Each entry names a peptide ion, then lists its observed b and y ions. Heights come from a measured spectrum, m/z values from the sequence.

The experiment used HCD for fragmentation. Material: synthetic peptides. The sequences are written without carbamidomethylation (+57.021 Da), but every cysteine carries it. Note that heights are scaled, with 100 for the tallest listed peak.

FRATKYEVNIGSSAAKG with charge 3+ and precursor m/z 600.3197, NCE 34
204.134 68 y2
275.171 25 y3
302.682 2 b5²⁺
304.177 9 b2
346.208 6 y4
375.214 45 b3
384.214 17 b6²⁺
433.241 12 y5
448.735 39 b7²⁺
476.262 27 b4
498.269 44 b8²⁺
520.273 16 y6
555.291 32 b9²⁺
577.294 100 y7
604.357 32 b5
611.833 19 b10²⁺
640.343 8 b11²⁺
683.859 4 b12²⁺
690.378 28 y8
727.375 9 b13²⁺
762.894 5 b14²⁺
767.420 12 b6
798.412 4 b15²⁺
804.421 40 y9
896.462 30 b7
903.489 13 y10
995.531 11 b8
1032.532 3 y11
1109.574 13 b9

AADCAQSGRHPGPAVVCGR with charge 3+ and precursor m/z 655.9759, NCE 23
175.119 6 y1
379.703 7 y7²⁺
456.740 100 y9²⁺
527.728 18 b10²⁺
604.765 24 b12²⁺
631.830 6 y12²⁺
675.346 17 y13²⁺
739.376 16 y14²⁺
758.398 7 y7
815.419 7 y8
1054.448 44 b10

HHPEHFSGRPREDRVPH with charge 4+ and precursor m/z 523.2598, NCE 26
138.066 1 b2²⁺
156.077 2 y1
253.130 1 y2
275.125 18 b2
312.167 1 y5²⁺
319.643 1 b5²⁺
454.738 1 y7²⁺
484.920 1 y12³⁺
489.904 1 b12³⁺
501.220 1 b4
503.265 1 y8²⁺
528.247 1 b13³⁺
530.606 7 y13³⁺
573.620 1 y14³⁺
580.280 1 b14³⁺
605.971 100 y15³⁺
645.654 1 b16³⁺
651.658 18 y16³⁺
653.342 1 y11²⁺
726.876 1 y12²⁺
795.406 1 y13²⁺